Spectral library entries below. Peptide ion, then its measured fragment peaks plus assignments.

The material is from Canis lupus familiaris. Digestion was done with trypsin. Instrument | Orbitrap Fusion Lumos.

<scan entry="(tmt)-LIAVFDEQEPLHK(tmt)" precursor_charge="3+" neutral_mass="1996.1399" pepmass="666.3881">
<moz>101.071 102.055 110.071 120.081 175.119 183.149 187.145 230.170 240.098 241.081 245.077 258.109 263.103 271.177 313.713 315.260 318.705 343.254 359.243 366.213 376.276 428.342 456.339 488.284 502.178 508.266 513.335 513.376 527.376 546.305 566.345 571.367 595.294 598.450 601.340 626.444 714.425 722.465 723.473 762.475 773.513 834.505 843.460 844.471 852.510 886.530 888.541 891.516 973.512 988.498 989.499 989.597 1017.583 1034.609 1044.554 1102.582 1145.642 1159.615 1160.595 1174.628 1176.631 1211.204 1274.689 1371.729</moz>
<I>3.5 7.9 8.8 12.8 11.4 7.9 3.3 56.7 7.3 2.6 11.6 5.1 14.9 3.3 8.0 15.4 3.5 32.8 5.4 2.6 62.5 3.9 25.6 3.6 2.9 2.9 100.0 3.6 56.5 2.9 2.7 2.6 5.0 4.8 4.0 66.1 4.4 2.7 77.9 3.1 24.9 11.9 3.9 8.7 3.3 3.0 45.3 3.7 7.7 2.6 6.3 4.3 23.1 3.3 7.1 2.8 9.5 3.9 2.9 4.2 15.2 2.6 5.9 2.8</I>
<ion>"immonium Q" "immonium E" "immonium H" "immonium F" "" "" "" "cleaved tag" "int. EQ-H2O" "" "int. DE" "int. EQ" "int. FD" "" "y3++" "a1" "" "b1" "" "" "y1" "a2" "b2" "" "int. DEQE" "" "y2" "" "b3" "y7-H2O++" "" "" "" "a4" "" "b4" "" "" "y4" "" "b5" "y5-H2O" "" "" "y5" "" "b6" "" "" "" "" "" "b7" "" "" "" "b8" "" "" "" "" "" "b9" "b10"</ion>
</scan>
Estimated confidence: secure, 99%

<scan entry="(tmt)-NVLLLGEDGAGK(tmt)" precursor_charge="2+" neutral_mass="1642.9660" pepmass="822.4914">
<moz>100.291 101.845 104.439 104.558 114.359 123.399 146.731 152.918 163.251 166.346 173.149 186.153 228.506 230.158 230.170 273.211 287.312 290.632 296.042 316.219 344.213 345.196 376.276 415.287 433.297 443.282 528.369 556.367 561.357 641.456 669.451 676.384 708.335 754.537 781.892 782.537 787.416 862.447 975.534 1083.625 1084.636 1088.620 1141.649 1201.691 1211.687 1301.768 1415.817 1486.839 1487.864 1489.867 1626.962</moz>
<I>3.0 2.8 2.9 2.7 3.7 3.3 4.3 4.4 3.9 4.8 7.2 6.4 4.2 6.9 100.0 5.9 4.8 5.0 5.1 17.3 77.2 9.5 21.8 39.4 27.6 80.2 9.1 91.7 63.8 7.9 56.3 20.4 7.4 6.4 6.7 16.1 5.8 46.2 25.3 6.1 16.9 14.6 6.0 10.1 7.0 10.7 10.4 6.8 9.8 20.1 9.6</I>
<ion>"" "" "" "" "" "" "" "" "" "" "" "" "" "" "cleaved tag" "" "" "" "" "a1" "b1" "" "y1" "a2" "y2" "b2" "a3" "b3" "y4" "a4" "b4" "y5" "" "a5" "" "b5" "y6-H2O" "y7" "y8" "b8" "" "y9" "" "y10" "b10" "" "" "" "" "" ""</ion>
</scan>
Estimated confidence: secure, 99%

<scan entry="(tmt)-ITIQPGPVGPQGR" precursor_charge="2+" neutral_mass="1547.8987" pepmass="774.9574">
<moz>155.082 169.134 173.149 175.119 176.160 186.153 226.119 230.170 232.140 283.140 285.122 315.260 323.208 343.255 351.203 397.219 400.276 400.313 408.224 416.307 426.292 434.241 440.226 444.303 454.242 457.253 497.247 513.361 514.274 529.393 539.377 557.387 574.414 633.338 657.451 685.446 693.371 707.385 710.396 725.442 750.393 752.945 767.418 804.437 839.521 840.469 847.444 864.471 974.518 975.502 992.528 1007.648 1035.643 1092.664 1105.612 1162.636 1206.662 1319.745 1373.755 1376.767 1390.783 1393.793 1394.788 1530.896</moz>
<I>3.9 3.6 4.6 9.6 4.1 3.4 4.8 83.9 3.7 4.8 4.2 36.1 8.1 44.8 5.7 3.4 9.5 4.3 4.2 4.9 6.8 4.1 8.9 52.7 4.5 8.2 17.5 4.5 14.4 10.8 8.8 34.1 9.3 3.6 13.9 67.6 5.8 3.8 8.3 4.5 5.9 5.2 12.5 9.2 14.1 3.3 21.9 100.0 7.3 15.8 25.8 5.8 7.7 5.9 21.9 4.1 63.3 17.2 4.7 5.5 39.5 12.2 52.1 5.9</I>
<ion>"int. PG" "" "" "y1" "" "" "int. QP" "cleaved tag" "y2" "int. QPG" "" "a1" "" "b1" "int. PGPV" "" "" "" "int. PGPVG" "a2" "b2-H2O" "" "y4-NH3" "b2" "" "y4" "y5-NH3" "" "y5" "a3" "b3-H2O" "b3" "" "" "a4" "b4" "y7-NH3" "" "y7" "" "y8-NH3" "" "y8" "" "b6" "" "y9-NH3" "y9" "" "y10-NH3" "y10" "a8" "b8" "b9" "y11" "" "y12" "" "" "" "" "" "" ""</ion>
</scan>
Estimated confidence: secure, 99%